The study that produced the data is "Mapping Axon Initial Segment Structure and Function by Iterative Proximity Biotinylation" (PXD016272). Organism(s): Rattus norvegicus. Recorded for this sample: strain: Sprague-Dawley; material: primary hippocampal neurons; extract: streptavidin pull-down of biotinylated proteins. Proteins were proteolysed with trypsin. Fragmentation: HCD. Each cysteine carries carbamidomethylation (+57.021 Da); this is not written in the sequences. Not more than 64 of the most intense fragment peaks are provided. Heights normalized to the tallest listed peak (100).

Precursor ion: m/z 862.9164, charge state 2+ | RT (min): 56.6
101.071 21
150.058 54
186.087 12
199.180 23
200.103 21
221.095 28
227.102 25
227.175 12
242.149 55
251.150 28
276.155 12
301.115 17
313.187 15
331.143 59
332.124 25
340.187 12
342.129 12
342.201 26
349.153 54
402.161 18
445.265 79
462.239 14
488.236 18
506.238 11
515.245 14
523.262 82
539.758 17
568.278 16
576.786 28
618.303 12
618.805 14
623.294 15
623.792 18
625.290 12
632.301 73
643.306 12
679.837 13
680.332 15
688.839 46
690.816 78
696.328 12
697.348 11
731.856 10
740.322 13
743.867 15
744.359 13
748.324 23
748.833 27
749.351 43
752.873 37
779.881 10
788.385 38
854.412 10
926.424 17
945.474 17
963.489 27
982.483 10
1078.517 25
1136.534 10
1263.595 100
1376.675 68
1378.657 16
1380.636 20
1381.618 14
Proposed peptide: IHSANPELTDGQIQAM
ID confidence: 99%
Modified residues: none
Formula: C72H117N21O26S
Calculated mass: 1723.8199 Da
Precursor error: -1.0 ppm
Share of listed intensity explained: 69%
Peptide ends: one end was not made by the enzyme
What each peak is:
101.071 21 imm. Q
150.058 54 y1
186.087 12 internal-AN
199.180 23 ?
200.103 21 internal-QA
221.095 28 y2
227.102 25 internal-PE
227.175 12 ?
242.149 55 internal-QI
251.150 28 b2
276.155 12 ?
301.115 17 internal-DGQ
313.187 15 internal-IQA
331.143 59 y3-H2O
332.124 25 y3-NH3
340.187 12 internal-PEL
342.129 12 ?
342.201 26 ?
349.153 54 y3
402.161 18 internal-TDGQ
445.265 79 ?
462.239 14 y4
488.236 18 ?
506.238 11 b5-NH3
515.245 14 ?
523.262 82 b5
539.758 17 b10(2+)
568.278 16 b11(2+)
576.786 28 ?
618.303 12 ?
618.805 14 ?
623.294 15 b12-H2O(2+)
623.792 18 b12-NH3(2+)
625.290 12 ?
632.301 73 b12(2+)
643.306 12 ?
679.837 13 b13-H2O(2+)
680.332 15 b13-NH3(2+)
688.839 46 b13(2+)
690.816 78 ?
696.328 12 ?
697.348 11 ?
731.856 10 ?
740.322 13 ?
743.867 15 b14-H2O(2+)
744.359 13 b14-NH3(2+)
748.324 23 ?
748.833 27 ?
749.351 43 b7
752.873 37 b14(2+)
779.881 10 b15-NH3(2+)
788.385 38 b15(2+)
854.412 10 parent-NH3(2+)
926.424 17 ?
945.474 17 b9-H2O
963.489 27 b9
982.483 10 ?
1078.517 25 b10
1136.534 10 ?
1263.595 100 b12
1376.675 68 b13
1378.657 16 ?
1380.636 20 ?
1381.618 14 ?